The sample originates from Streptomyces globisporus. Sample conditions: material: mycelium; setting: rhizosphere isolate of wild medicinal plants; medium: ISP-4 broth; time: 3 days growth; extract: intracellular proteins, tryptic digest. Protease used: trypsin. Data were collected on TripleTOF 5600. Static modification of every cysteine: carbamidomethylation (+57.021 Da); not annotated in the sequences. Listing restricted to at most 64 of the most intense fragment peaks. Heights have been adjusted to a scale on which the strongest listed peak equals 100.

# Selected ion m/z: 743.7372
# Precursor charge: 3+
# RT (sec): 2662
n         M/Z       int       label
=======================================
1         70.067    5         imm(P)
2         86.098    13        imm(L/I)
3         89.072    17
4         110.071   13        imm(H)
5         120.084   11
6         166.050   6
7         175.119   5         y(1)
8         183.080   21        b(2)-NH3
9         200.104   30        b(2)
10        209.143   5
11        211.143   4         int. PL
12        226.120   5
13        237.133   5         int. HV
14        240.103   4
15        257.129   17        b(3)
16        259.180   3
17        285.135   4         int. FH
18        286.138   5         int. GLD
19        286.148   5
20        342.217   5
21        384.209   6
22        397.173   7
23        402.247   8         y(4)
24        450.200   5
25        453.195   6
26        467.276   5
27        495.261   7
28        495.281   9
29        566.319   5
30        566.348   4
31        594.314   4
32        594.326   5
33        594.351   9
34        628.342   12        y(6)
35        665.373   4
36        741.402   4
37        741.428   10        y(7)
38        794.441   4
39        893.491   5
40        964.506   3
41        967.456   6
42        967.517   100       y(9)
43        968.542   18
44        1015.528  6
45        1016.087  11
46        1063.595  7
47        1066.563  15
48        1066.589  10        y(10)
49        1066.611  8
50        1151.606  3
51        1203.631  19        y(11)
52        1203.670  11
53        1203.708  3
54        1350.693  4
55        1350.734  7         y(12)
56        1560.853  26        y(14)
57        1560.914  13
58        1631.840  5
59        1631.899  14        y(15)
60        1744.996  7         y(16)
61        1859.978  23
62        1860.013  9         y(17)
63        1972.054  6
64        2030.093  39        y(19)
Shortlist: {"AQGLDLAPLFHVPELPEGAVR": "99%"}
PTMs: none
Elemental formula: C102H161N27O29
Share of listed intensity explained: 57%
Bonds covered: 14 of 20
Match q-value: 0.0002
Source protein: Glutamate synthase [NADPH] large chain (EC) (SGL43_01120, A0ABM9GRP8)
Protein positions: 1201-1221
Residues whose order the peaks leave open: A1-Q2, P8-L9, P13-E14, P16-E17, G18-V20